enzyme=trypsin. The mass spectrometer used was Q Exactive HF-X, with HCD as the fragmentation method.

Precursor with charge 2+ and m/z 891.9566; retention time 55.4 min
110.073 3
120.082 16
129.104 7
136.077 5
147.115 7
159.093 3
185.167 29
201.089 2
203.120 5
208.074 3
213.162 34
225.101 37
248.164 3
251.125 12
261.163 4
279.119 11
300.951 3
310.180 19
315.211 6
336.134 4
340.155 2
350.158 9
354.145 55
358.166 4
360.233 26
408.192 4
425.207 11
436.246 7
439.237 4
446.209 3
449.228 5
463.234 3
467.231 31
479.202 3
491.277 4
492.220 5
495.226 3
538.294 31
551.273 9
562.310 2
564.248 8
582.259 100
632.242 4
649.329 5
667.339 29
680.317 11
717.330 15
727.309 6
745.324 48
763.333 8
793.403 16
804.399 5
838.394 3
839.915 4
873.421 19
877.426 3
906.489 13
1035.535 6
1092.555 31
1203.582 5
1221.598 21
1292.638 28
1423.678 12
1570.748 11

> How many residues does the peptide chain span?
16 residues long.

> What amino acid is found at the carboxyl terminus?
Lysine, K.

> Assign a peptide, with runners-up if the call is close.
VIFMAEGEILEDSTTK (0.99)

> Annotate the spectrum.
120.082: Imm-F, 129.104: y1-H2O+, 147.115: y1+, 185.167: a2+, 213.162: b2+, 248.164: y2+, 340.155: LED-H2O internal, 350.158: FMA internal, 358.166: LED internal, 360.233: b3+, 436.246: y4+, 479.202: FMAE internal, 491.277: b4+, 551.273: y5+, 562.310: b5+, 680.317: y6+, 793.403: y7+, 877.426: b8+, 906.489: y8+, 1035.535: y9+, 1092.555: y10+, 1203.582: y11-H2O+, 1221.598: y11+, 1292.638: y12+, 1423.678: y13+, 1570.748: y14+